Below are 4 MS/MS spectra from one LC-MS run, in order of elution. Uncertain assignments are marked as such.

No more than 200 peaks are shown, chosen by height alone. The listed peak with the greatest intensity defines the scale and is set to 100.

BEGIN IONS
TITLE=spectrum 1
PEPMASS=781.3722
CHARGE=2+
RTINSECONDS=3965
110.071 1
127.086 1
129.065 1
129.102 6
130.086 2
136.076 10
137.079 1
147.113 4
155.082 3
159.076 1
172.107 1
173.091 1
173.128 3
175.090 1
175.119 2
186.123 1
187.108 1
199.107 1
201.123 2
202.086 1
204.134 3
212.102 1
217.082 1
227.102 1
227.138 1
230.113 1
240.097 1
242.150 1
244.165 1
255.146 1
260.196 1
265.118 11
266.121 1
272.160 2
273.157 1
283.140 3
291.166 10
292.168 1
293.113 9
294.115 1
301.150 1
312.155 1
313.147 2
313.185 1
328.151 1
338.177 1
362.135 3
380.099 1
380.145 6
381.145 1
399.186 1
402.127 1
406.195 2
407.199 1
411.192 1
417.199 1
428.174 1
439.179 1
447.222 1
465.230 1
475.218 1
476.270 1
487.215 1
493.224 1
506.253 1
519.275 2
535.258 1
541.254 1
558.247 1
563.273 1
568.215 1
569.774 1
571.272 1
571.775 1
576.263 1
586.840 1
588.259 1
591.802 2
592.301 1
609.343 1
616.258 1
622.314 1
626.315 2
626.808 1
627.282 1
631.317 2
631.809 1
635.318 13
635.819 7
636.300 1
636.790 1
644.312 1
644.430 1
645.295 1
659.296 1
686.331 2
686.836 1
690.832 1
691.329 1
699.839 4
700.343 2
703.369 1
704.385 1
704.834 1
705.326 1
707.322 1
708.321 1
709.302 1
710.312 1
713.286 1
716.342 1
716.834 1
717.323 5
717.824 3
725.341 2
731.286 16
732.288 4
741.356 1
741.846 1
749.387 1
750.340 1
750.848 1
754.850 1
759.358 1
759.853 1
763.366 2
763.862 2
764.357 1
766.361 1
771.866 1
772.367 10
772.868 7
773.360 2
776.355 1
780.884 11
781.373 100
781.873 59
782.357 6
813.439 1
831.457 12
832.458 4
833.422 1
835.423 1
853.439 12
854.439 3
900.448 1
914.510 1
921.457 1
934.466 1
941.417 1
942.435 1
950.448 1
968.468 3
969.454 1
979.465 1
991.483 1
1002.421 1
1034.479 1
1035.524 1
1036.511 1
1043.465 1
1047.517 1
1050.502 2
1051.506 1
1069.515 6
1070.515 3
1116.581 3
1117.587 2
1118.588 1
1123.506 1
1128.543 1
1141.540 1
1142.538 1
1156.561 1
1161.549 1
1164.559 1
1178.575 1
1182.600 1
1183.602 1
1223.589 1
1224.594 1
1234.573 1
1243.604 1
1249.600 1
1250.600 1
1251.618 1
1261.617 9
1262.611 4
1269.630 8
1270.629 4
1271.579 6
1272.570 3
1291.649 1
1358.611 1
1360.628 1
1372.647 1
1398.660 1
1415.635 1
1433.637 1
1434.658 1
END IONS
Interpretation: YESLTDPSKLDSGK + a sodium ion in place of a proton (+21.982 Da) (site open)
Confidence: 90%
Peaks accounted for: y1 = 147.113; y2 = 204.134; y3 = 291.166; y4 = 406.195; y5 = 519.275; y8 = 831.457; y9 = 968.468; y10 = 1069.515; y10++ = 535.258; y11 = 1182.600; y11++ = 591.802; y12 = 1269.630; y12++ = 635.318; y13 = 1398.660; y13++ = 699.839; b2 = 293.113; b3 = 380.145; b6 = 731.286; b9 = 1043.465; b11 = 1271.579; b12 = 1358.611; b13 = 1415.635; y1-H2O = 129.102; y1-NH3 = 130.086; y2-H2O = 186.123; y2-NH3 = 187.108; y3-H2O = 273.157; y8-H2O = 813.439; y9-H2O = 950.448; y12-H2O = 1251.618; y12-H2O++ = 626.315; y12-NH3++ = 626.808; y13-H2O++ = 690.832; b3-H2O = 362.135; b4-H2O = 475.218; b5-H2O = 576.263; b10-H2O++ = 569.774; b11-H2O++ = 627.282; a2 = 265.118; prec-H2O++ = 772.367; prec++ = 781.373; SL-CO internal = 173.128; SL internal = 201.123; ES internal = 217.082; PSK internal = 313.185; SLTD(na) internal = 439.179; Imm-Y = 136.076; Imm-Y iso1 = 137.079; a2 iso1 = 266.121; y3 iso1 = 292.168; b2 iso1 = 294.115; b3 iso1 = 381.145; y4 iso1 = 407.199; y11++ iso1 = 592.301; y12++ iso1 = 635.819; y13-H2O++ iso1 = 691.329; y13++ iso1 = 700.343; b6 iso1 = 732.288; prec-H2O++ iso1 = 772.868; prec++ iso1 = 781.873; y8 iso1 = 832.458; y10 iso1 = 1070.515; y11 iso1 = 1183.602; y12 iso1 = 1270.629

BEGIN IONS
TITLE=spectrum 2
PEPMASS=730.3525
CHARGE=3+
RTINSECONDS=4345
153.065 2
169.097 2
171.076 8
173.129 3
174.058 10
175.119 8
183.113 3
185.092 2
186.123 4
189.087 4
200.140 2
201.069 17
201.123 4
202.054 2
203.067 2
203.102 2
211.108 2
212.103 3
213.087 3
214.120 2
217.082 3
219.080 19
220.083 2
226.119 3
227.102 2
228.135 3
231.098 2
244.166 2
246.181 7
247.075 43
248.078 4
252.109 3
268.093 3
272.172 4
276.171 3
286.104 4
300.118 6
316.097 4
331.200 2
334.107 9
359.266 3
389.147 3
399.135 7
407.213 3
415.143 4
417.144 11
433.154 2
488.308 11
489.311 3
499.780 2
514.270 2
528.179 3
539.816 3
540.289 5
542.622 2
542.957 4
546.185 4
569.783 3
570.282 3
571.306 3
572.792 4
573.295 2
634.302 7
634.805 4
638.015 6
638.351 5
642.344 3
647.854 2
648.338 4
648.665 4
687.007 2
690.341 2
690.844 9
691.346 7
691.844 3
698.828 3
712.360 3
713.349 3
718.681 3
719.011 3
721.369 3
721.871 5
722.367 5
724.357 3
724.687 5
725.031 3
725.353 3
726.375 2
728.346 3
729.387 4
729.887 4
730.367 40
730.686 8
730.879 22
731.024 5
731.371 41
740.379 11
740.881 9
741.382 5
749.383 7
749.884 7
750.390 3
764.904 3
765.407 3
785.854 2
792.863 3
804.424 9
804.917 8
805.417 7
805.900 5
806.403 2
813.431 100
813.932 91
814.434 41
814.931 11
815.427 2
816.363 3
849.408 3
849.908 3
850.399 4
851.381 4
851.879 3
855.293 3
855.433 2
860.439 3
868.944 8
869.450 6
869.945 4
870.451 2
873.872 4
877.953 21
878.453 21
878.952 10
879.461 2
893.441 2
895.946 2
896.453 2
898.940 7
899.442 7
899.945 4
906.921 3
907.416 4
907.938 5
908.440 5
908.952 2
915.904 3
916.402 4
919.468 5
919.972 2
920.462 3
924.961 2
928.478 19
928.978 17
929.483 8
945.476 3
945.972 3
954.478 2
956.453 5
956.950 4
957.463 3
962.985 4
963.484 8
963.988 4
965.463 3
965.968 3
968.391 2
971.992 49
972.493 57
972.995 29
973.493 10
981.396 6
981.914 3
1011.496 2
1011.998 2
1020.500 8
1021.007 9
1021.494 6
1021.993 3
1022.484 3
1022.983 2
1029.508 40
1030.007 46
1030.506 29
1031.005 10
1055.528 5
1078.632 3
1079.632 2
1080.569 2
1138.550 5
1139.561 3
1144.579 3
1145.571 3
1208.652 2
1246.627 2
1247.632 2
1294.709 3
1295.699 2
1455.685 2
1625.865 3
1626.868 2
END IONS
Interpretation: MDSTEPAYSEKR(me2)YDEIVK
Confidence: 45%
Other possibilities: MDSTEPAYSEK(me2)RYDEIVK, 45%
These differ only in where the modification sits.
Peaks accounted for for the leading candidate: y2 = 246.181; y3 = 359.266; y4 = 488.308; y8 = 1078.632; y8++ = 539.816; y10 = 1294.709; y10++ = 647.854; y12++ = 764.904; y13 = 1625.865; y13++ = 813.431; y14++ = 877.953; y15++ = 928.478; y16++ = 971.992; y17++ = 1029.508; b2 = 247.075; b3 = 334.107; b14++ = 851.381; b15++ = 915.904; y6-NH3 = 749.383; y13-H2O++ = 804.424; y14-H2O++ = 868.944; y15-H2O++ = 919.468; y16-H2O++ = 962.985; y16-NH3++ = 963.484; y17-H2O++ = 1020.500; b3-H2O = 316.097; b4-H2O = 417.144; b5-H2O = 546.185; a2 = 219.080; prec-H2O+++ = 724.357; prec-NH3+++ = 724.687; PA internal = 169.097; ST-H2O internal = 171.076; ST internal = 189.087; DS internal = 203.067; TE-CO internal = 203.102; TE-H2O internal = 213.087; SE internal = 217.082; EP internal = 227.102; TE internal = 231.098; DSTE internal = 433.154; a2 iso1 = 220.083; b2 iso1 = 248.078; y4 iso1 = 489.311; y6-NH3 iso1 = 750.390; y12++ iso1 = 765.407; y13++ iso1 = 813.932; y13++ iso2 = 814.434; y13++ iso3 = 814.931; b14++ iso1 = 851.879; y14-H2O++ iso1 = 869.450; y14-H2O++ iso2 = 869.945; y14-H2O++ iso3 = 870.451; y14++ iso1 = 878.453; y14++ iso2 = 878.952; y14++ iso3 = 879.461; b15++ iso1 = 916.402; y15-H2O++ iso1 = 919.972; y15++ iso1 = 928.978; y15++ iso2 = 929.483; y16-NH3++ iso1 = 963.988; y16++ iso1 = 972.493; y16++ iso2 = 972.995; y16++ iso3 = 973.493; y17-H2O++ iso1 = 1021.007; y17++ iso1 = 1030.007; y17++ iso2 = 1030.506; y17++ iso3 = 1031.005; y8 iso1 = 1079.632; y13 iso1 = 1626.868

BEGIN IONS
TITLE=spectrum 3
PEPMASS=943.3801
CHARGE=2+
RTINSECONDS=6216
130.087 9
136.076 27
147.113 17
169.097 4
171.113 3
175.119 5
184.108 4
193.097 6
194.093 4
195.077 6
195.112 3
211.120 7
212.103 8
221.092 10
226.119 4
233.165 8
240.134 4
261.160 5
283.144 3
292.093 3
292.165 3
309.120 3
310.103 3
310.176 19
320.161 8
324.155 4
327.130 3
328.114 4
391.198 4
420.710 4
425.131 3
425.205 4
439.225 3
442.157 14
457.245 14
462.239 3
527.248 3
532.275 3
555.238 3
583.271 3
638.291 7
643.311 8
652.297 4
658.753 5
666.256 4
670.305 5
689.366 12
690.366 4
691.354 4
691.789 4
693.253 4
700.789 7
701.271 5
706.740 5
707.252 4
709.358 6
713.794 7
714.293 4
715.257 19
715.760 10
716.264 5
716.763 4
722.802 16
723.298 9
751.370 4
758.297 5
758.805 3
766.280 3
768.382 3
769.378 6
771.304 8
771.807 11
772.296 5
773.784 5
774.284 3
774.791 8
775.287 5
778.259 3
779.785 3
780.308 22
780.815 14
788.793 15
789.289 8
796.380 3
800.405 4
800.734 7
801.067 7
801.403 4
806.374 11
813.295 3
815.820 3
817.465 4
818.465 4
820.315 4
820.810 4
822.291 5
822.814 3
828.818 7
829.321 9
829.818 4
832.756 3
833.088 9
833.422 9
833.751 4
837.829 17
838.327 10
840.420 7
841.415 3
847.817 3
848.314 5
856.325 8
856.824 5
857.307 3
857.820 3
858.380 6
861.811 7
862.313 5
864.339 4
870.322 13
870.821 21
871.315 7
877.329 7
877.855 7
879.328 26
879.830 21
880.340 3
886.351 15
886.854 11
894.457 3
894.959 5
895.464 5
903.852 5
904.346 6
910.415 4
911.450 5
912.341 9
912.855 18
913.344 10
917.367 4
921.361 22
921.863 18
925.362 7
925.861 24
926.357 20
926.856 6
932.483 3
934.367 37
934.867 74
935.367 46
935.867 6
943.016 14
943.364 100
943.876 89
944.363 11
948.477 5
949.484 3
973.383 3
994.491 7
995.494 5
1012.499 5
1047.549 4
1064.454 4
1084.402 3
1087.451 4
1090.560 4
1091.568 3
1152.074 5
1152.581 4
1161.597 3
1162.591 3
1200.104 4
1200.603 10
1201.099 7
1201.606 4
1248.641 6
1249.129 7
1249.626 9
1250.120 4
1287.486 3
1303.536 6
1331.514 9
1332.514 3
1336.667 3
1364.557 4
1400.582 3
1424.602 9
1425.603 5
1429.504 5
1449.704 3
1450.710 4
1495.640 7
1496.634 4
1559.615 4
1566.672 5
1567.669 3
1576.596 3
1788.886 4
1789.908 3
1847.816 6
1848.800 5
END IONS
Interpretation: NPDDITQEEYGEFYK and a potassium ion in place of a proton (+37.956 Da), position not fixed by the fragments
Confidence: 90%
Peaks accounted for: y1 = 147.113; y2 = 310.176; y3 = 457.245; y5 = 643.311; y6 = 806.374; y7 = 973.383; y10 = 1331.514; y10++ = 666.256; y11++ = 722.802; y12 = 1559.615; y12++ = 780.308; y13++ = 837.829; y14++ = 886.351; b2 = 212.103; b3 = 327.130; b4 = 442.157; b5 = 555.238; b12 = 1429.504; b13 = 1576.596; y1-NH3 = 130.087; y2-H2O = 292.165; y8-H2O = 1084.402; y11-H2O++ = 713.794; y12-H2O++ = 771.304; y12-NH3++ = 771.807; y13-H2O++ = 828.818; y13-NH3++ = 829.321; y14-NH3++ = 877.855; b2-H2O = 194.093; b2-NH3 = 195.077; b3-H2O = 309.120; b3-NH3 = 310.103; b4-NH3 = 425.131; a2 = 184.108; a5 = 527.248; prec-H2O++ = 934.367; prec-NH3++ = 934.867; YG-CO internal = 193.097; YG internal = 221.092; PDD internal = 328.114; PDDITQ internal = 670.305; Imm-Y = 136.076; y11-H2O++ iso1 = 714.293; y11++ iso1 = 723.298; y12++ iso1 = 780.815; y13-NH3++ iso1 = 829.818; y13++ iso1 = 838.327; y14++ iso1 = 886.854; prec-NH3++ iso1 = 935.367; prec-NH3++ iso2 = 935.867; y10 iso1 = 1332.514

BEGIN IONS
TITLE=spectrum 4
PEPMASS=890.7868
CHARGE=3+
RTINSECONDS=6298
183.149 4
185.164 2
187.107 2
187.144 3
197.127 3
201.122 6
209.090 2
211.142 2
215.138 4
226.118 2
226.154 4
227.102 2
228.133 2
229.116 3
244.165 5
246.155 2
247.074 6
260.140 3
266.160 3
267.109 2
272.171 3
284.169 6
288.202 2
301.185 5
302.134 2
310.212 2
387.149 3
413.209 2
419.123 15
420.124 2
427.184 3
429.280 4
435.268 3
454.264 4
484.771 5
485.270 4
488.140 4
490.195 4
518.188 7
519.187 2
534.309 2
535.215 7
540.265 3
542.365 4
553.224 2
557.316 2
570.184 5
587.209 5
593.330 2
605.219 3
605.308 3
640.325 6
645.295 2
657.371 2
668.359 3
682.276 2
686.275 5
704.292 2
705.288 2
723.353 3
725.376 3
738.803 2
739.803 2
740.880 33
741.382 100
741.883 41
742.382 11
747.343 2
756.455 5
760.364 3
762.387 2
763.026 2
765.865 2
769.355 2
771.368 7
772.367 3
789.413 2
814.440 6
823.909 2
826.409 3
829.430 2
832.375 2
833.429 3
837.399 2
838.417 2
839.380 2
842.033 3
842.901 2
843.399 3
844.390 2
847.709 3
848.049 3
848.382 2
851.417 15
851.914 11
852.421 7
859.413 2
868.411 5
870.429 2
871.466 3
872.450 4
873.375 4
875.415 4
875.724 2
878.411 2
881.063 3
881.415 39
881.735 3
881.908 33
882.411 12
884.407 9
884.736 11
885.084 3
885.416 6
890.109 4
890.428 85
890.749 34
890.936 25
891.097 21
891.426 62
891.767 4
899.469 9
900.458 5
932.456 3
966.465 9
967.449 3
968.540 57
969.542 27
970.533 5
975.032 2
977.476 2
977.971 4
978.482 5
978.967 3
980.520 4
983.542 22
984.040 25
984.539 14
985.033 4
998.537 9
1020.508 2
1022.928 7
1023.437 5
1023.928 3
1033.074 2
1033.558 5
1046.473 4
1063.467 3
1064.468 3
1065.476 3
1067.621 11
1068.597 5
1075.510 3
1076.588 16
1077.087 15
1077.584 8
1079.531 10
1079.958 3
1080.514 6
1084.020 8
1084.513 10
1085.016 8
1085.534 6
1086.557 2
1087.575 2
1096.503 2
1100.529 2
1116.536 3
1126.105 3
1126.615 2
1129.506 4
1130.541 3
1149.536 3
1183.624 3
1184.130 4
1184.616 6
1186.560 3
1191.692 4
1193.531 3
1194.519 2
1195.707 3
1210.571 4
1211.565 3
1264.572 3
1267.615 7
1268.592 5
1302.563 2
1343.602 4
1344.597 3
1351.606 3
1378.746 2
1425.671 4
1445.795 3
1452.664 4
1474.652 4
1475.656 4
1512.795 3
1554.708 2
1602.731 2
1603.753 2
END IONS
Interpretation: GDVDVSLPEVEGEM(ox)KVPDVDIKGPK at M+2
Confidence: 90%
Calculated mass: 2667.3313 Da | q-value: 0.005
Peaks accounted for: y2 = 244.165; y3 = 301.185; y4 = 429.280; y5 = 542.365; y7 = 756.455; y9 = 968.540; y9++ = 484.771; y10 = 1067.621; y10++ = 534.309; y11 = 1195.707; y15++ = 829.430; b4 = 387.149; y2-H2O = 226.154; y16-NH3++ = 870.429; prec+++ = 890.109; y9++ iso1 = 485.270; y9 iso1 = 969.542

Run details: Species in the dataset: Homo sapiens and Mus musculus. Digested with trypsin. Acquired on Q Exactive.